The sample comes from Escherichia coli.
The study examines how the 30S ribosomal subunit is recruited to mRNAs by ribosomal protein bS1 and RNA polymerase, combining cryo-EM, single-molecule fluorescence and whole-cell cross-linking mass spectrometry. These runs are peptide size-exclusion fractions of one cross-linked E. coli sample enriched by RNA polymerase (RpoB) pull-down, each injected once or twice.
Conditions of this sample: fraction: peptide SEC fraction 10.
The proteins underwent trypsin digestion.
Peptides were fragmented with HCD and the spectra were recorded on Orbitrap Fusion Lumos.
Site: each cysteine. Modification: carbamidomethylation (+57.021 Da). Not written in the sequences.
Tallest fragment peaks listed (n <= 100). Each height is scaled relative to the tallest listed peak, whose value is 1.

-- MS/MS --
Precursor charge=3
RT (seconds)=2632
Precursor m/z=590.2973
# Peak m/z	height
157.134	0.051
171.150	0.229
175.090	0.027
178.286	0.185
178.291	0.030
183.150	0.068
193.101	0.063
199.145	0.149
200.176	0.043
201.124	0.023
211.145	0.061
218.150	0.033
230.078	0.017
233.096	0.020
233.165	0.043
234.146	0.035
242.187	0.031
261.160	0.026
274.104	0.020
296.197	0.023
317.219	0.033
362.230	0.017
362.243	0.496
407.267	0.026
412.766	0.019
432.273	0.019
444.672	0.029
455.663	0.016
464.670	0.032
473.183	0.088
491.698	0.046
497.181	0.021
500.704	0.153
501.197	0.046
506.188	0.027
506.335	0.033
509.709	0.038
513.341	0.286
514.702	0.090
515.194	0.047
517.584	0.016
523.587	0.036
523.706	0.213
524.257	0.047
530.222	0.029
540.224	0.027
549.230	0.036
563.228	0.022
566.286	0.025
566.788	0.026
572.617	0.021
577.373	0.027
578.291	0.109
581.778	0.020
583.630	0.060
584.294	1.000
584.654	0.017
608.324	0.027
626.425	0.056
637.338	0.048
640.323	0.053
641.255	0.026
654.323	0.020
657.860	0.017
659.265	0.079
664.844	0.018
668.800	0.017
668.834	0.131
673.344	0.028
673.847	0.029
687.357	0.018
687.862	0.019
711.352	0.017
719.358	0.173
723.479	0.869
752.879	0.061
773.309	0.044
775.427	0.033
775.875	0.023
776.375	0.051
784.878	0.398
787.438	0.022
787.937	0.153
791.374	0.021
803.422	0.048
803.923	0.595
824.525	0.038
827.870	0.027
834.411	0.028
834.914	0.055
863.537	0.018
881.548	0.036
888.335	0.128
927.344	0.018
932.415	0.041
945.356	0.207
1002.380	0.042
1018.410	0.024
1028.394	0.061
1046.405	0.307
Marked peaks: {"y2": 218.150, "y3": 317.219, "y5": 513.341, "y6": 626.425, "y7": 723.479, "y7(2+)": 362.243, "y8": 824.525, "y8(2+)": 412.766, "y9": 881.548, "b4": 530.222, "b5": 659.265, "b6": 773.309, "b7": 888.335, "b7(2+)": 444.672, "b8": 945.356, "b8(2+)": 473.183, "b9": 1046.405, "b9(2+)": 523.706, "b14(2+)": 776.375, "y2-NH3": 201.124, "y9-H2O": 863.537, "y9-H2O(2+)": 432.273, "b5-H2O": 641.255, "b8-H2O": 927.344, "b8-NH3(2+)": 464.670, "b9-H2O": 1028.394, "b9-H2O(2+)": 514.702, "b9-NH3(2+)": 515.194, "b10-H2O(2+)": 563.228, "a9": 1018.410, "precursor-H2O(3+)": 584.294, "internal VV-CO": 171.150, "internal PL-CO": 183.150, "internal VV": 199.145, "internal PL": 211.145, "internal ND": 230.078, "internal DGT": 274.104, "internal PVV": 296.197, "internal PLPV": 407.267, "internal PLPVV": 506.335, "internal PLPVVA": 577.373}
Best hit: ERDEENDGTPLPVVAK [near certain, 99%]
Modified residues: none
Molecular formula: C74H121N21O29
Calculated mass: 1767.8639 Da
Precursor mass error: +3.5 ppm
Share of listed intensity explained: 59%
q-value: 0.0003
Source protein: DNA topoisomerase 3 (topB, P14294)
Organism: Escherichia coli
Neutral mass: 1767.870 Da
Residues whose order the peaks leave open: E1-E4, P12-V13, A15-K16